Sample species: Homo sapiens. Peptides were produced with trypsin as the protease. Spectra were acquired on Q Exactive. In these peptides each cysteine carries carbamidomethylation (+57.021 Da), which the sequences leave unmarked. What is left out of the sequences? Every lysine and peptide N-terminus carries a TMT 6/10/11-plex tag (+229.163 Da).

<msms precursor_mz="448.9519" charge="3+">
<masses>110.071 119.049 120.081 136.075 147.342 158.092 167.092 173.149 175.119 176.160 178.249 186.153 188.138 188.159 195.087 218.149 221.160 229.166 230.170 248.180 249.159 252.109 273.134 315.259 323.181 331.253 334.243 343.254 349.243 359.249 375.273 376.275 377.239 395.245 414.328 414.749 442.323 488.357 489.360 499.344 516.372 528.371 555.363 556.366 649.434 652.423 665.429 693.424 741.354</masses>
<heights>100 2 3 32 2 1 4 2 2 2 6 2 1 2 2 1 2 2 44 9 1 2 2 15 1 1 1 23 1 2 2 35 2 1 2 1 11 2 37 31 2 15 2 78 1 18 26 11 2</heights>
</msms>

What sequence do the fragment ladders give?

Taking the precursor at m/z 448.9519 with its charge of 3+, we get a neutral mass of 1343.834 Da.

y series, reading in from the C-terminus, initial value water plus a proton (19.018):
y1 376.275: +357.257 = K(+229.16)
y2 489.360: +113.085 = L/I
y3 652.423: +163.063 = Y
Delta mass, final y ion to intact peptide (MH+): 692.42 = a gap (residues unknown)

b ladder as read from the N-terminus, with a proton (1.007) as the base:
b1 343.254: +342.247 = L/I with the terminal +229.16
b2 442.323: +99.069 = V
b3 499.344: +57.021 = G
b4 556.366: +57.022 = G
b5 693.424: +137.058 = H
How far from the last b ion to MH+ minus water? 633.41 = a gap (residues unknown)

The matched peptide reads IVGGHYLK and has a calculated mass of 1343.833 Da. Note that the steps do not separate L from I.

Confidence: 99%
Peaks accounted for: 376.28: y1 +K | 489.36: y2 +L | 652.42: y3 +Y | 395.25: y4++ +H | 343.25: b1 +I | 442.32: b2 +V | 499.34: b3 +G | 556.37: b4 +G | 693.42: b5 +H | 359.25: y1-NH3 | 315.26: a1 | 414.33: a2 | 528.37: a4 | 665.43: a5 | 167.09: GH-CO internal | 195.09: GH internal | 252.11: GGH internal | 110.07: imm H | 136.08: imm Y | 230.17: cleaved tag